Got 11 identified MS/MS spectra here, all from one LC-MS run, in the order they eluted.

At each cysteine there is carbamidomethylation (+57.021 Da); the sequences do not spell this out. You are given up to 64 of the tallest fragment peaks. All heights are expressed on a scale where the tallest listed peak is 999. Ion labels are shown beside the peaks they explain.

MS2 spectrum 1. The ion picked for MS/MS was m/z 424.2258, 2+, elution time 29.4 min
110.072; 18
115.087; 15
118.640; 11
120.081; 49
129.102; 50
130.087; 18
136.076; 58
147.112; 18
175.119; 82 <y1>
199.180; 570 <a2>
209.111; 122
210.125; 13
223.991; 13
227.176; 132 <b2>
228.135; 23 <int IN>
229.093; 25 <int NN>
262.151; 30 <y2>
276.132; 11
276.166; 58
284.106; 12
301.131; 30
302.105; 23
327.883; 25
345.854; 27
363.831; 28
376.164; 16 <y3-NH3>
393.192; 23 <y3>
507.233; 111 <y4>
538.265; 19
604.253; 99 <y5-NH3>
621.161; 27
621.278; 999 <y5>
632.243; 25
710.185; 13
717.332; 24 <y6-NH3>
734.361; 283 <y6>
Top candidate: IINNMSR [very high]

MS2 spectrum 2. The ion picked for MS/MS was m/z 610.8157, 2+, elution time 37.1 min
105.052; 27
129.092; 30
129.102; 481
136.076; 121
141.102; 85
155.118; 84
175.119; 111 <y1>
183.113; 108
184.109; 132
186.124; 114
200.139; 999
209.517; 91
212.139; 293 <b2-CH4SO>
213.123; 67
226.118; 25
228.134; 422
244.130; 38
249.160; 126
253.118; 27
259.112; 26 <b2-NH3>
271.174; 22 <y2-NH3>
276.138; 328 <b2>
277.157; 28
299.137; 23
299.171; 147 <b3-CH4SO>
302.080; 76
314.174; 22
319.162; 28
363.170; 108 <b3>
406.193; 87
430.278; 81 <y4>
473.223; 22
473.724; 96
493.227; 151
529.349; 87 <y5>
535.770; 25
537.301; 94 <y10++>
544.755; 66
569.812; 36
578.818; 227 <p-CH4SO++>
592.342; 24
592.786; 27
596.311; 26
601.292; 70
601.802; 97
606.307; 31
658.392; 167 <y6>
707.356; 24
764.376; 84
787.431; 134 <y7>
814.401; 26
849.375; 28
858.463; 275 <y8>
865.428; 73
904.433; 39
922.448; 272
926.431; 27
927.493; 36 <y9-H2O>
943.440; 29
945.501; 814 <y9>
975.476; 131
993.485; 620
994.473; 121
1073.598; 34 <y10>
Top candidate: M(+15.99)KSAEEVAALR [very high]

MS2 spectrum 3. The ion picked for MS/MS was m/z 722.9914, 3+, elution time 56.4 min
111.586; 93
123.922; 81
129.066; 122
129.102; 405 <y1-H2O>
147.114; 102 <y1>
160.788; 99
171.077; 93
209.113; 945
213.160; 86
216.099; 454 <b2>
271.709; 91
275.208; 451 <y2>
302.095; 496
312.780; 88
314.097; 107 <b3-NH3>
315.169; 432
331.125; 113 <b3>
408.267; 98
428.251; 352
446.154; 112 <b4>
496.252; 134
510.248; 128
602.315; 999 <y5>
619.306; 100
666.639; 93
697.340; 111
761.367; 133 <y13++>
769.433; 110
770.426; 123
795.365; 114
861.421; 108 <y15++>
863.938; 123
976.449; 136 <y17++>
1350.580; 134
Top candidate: TNDDTVEGDFKEVDPDDKK [high]

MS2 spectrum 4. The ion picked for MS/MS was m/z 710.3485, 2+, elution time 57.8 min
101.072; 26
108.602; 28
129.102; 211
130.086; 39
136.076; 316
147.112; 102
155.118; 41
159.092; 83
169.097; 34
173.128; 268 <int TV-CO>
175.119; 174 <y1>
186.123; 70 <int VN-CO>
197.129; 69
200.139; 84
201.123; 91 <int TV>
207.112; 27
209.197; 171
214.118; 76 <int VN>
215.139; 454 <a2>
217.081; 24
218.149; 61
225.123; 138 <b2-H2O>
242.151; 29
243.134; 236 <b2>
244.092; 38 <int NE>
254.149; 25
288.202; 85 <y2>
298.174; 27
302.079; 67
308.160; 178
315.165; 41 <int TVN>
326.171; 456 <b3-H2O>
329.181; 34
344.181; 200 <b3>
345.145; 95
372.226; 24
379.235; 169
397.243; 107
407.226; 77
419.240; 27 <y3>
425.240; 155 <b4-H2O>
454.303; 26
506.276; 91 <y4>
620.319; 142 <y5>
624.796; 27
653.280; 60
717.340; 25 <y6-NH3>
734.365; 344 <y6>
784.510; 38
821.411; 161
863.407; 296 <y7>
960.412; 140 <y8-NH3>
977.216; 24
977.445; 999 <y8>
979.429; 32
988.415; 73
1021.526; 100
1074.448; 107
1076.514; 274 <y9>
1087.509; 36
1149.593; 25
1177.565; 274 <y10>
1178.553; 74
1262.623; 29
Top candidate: ELTVNENNSMIR [very high]

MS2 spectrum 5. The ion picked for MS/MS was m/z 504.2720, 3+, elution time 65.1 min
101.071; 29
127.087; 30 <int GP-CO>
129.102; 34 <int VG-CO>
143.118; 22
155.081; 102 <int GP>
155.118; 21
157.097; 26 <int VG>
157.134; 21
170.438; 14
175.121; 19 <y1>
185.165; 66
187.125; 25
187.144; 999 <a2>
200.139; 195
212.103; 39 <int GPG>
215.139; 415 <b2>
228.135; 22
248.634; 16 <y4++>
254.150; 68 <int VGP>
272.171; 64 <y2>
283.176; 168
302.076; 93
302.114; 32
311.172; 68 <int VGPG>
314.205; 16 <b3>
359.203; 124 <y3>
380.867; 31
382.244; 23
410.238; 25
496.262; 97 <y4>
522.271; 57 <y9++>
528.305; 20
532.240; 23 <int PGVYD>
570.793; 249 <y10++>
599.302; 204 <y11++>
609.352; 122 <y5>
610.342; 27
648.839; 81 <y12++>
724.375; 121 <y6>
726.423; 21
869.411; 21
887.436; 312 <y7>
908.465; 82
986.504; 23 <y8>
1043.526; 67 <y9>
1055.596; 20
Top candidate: TLVGPGVYDIHSPR [very high]

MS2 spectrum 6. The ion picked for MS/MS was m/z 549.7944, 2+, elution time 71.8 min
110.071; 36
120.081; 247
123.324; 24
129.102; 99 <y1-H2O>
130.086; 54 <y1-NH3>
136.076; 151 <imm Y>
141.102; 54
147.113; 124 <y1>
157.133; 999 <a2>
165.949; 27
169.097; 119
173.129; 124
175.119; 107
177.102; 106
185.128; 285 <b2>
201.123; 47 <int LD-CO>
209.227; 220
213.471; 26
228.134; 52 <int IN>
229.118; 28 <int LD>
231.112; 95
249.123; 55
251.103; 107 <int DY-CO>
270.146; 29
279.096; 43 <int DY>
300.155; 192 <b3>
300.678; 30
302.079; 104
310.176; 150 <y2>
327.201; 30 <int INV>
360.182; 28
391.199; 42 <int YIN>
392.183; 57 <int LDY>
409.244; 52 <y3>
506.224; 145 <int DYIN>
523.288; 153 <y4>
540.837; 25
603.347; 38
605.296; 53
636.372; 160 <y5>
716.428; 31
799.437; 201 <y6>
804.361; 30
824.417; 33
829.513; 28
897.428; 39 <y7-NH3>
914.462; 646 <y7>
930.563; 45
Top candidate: ALDYINVYK [very high]

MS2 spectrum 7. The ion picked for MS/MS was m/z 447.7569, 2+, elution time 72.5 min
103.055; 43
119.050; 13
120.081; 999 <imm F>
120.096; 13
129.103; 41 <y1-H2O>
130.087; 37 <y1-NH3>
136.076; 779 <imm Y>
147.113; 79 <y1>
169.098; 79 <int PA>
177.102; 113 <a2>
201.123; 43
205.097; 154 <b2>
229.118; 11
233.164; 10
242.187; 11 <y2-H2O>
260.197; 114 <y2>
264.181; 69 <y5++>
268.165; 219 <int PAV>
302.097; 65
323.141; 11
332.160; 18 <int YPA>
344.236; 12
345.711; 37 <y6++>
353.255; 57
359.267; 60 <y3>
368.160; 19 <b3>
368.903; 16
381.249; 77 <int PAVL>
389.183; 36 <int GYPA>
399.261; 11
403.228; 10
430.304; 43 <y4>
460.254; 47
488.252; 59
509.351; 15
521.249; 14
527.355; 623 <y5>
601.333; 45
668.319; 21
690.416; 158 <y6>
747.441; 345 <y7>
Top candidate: FGYPAVLK [very high]

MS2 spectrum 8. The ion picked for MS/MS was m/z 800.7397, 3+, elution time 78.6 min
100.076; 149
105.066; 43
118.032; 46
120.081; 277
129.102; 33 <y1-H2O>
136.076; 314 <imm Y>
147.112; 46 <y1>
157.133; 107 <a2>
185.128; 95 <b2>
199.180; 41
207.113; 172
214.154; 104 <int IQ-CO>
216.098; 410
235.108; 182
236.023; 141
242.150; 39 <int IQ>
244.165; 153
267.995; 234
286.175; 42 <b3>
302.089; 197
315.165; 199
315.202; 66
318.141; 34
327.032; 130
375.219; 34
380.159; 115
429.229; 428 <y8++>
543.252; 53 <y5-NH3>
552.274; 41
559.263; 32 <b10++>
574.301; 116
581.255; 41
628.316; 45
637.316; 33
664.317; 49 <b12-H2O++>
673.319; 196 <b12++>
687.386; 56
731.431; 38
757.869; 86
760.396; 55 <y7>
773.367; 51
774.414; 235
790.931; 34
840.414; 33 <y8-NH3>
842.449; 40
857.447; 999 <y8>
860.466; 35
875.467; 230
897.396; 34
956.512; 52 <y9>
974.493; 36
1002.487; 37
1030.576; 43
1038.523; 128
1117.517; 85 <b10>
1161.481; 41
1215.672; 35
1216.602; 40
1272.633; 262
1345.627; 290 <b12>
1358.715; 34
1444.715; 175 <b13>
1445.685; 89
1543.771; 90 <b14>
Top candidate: ALTYVTDHSEIDVVPSIQNGNK [high]

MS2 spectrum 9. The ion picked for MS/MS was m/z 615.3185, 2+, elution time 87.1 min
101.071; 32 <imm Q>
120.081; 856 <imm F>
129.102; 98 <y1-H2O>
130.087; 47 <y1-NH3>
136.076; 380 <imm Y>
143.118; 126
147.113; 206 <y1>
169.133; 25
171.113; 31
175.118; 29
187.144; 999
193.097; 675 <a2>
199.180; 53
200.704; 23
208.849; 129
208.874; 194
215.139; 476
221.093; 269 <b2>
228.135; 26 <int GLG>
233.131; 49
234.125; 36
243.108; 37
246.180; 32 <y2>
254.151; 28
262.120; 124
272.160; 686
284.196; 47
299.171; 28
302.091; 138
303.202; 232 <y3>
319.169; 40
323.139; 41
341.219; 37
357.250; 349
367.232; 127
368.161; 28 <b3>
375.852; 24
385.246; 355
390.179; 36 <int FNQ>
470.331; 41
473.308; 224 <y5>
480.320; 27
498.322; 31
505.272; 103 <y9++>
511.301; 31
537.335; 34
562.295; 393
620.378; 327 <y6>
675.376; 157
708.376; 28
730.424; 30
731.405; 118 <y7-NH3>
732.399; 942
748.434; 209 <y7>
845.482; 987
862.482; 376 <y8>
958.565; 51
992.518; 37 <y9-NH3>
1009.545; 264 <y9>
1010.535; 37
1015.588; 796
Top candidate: GYFNQFGLGVK [very high]
Another precursor seems to contribute: TIGIIGLGSVGSR [z=2] - y1 175.118, b2 215.139, b3 272.160, y3 319.169, b4 385.246, y6 562.295, y7 675.376, y8 732.399, y9 845.482, y10 958.565, y11 1015.588

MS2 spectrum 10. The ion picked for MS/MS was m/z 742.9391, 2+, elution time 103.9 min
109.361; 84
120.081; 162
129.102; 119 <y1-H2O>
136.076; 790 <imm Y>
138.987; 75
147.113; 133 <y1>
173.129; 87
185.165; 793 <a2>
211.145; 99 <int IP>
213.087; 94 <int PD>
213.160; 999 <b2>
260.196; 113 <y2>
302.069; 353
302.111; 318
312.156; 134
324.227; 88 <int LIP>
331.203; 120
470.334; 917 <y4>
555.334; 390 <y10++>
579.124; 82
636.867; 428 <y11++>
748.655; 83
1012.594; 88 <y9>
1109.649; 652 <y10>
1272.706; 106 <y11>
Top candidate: IVYPDNSLIPILK [very high]

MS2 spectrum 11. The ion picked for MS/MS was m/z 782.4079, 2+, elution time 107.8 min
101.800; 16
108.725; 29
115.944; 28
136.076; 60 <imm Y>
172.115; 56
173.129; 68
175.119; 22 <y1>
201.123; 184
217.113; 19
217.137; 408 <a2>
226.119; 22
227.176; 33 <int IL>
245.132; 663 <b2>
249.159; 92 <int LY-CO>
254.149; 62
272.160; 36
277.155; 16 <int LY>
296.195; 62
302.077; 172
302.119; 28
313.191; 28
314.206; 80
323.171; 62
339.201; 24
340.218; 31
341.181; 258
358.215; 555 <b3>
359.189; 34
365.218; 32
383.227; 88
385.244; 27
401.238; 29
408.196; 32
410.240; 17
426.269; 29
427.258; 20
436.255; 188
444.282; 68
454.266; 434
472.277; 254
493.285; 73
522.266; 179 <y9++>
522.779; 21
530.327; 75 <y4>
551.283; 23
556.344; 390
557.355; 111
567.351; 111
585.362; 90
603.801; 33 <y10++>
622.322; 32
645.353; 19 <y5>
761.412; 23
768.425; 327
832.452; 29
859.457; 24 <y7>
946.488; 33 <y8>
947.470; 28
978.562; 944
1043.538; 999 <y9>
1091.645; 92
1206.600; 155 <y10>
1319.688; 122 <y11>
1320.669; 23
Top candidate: MILYPSVDDLLER [very high]

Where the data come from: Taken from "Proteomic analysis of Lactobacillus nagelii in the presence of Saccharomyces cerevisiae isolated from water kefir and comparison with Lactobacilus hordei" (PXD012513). Label-free proteomics of water kefir lactic acid bacteria (Lactobacillus nagelii and Lactobacillus hordei) grown alone or in co-culture with Saccharomyces cerevisiae, to predict metabolic exchange between bacteria and yeast. Cultures were grown in water kefir medium for 10 h in triplicate; this dataset holds a single-culture L. hordei run. The sample: organism: Liquorilactobacillus hordei; strain: TMW 1.1822; material: whole culture cells; treatment: none (single culture); time: 10 hour; medium: water kefir medium. Cleavage enzyme: trypsin. Fragment spectra were generated by HCD and measured on Q Exactive HF.